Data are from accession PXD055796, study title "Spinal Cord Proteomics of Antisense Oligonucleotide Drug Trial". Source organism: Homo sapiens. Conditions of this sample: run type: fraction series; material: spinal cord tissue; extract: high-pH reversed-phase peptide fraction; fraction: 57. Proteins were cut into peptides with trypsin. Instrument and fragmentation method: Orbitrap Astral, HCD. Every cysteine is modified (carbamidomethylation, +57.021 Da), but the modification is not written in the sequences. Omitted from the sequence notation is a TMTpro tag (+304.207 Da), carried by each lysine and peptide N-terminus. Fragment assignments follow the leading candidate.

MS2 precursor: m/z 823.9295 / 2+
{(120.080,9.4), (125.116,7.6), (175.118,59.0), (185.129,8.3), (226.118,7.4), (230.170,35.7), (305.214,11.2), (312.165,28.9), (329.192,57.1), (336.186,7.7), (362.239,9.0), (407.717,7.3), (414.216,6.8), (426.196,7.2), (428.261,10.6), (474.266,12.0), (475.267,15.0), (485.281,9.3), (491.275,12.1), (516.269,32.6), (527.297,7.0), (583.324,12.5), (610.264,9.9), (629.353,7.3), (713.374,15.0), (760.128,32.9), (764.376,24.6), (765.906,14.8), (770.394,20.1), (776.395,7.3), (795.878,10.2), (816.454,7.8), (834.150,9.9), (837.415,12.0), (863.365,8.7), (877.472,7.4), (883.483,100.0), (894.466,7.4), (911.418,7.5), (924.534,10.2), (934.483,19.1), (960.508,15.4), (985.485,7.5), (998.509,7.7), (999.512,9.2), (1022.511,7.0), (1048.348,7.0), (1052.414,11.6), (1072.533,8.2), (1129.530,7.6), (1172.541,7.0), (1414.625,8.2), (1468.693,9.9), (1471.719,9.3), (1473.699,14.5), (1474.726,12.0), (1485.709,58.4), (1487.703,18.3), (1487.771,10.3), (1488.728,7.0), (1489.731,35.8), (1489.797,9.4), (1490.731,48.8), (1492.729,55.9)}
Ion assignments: 175.118 (y1) | 329.192 (y3) | 428.261 (y4) | 485.281 (y5) | 713.374 (y7) | 770.394 (y8) | 883.483 (y9) | 998.509 (y10) | 362.239 (b1) | 491.275 (b2) | 764.376 (b5) | 877.472 (b6) | 934.483 (b7) | 312.165 (y3-17) | 305.214 (cleaved tag) | 999.512 (y10+i)
Peptide matches:
#1 GETGDLGPMGVPGR (99%)
Formula: C63[13C]7H116N18[15N]2O23S
Calculated mass: 1645.8418 Da
Explained intensity: 37%
Backbone bonds with an ion: 10 of 13
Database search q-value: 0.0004
Source protein: Collagen alpha-3(VI) chain (COL6A3, P12111)
Location: 2171-2184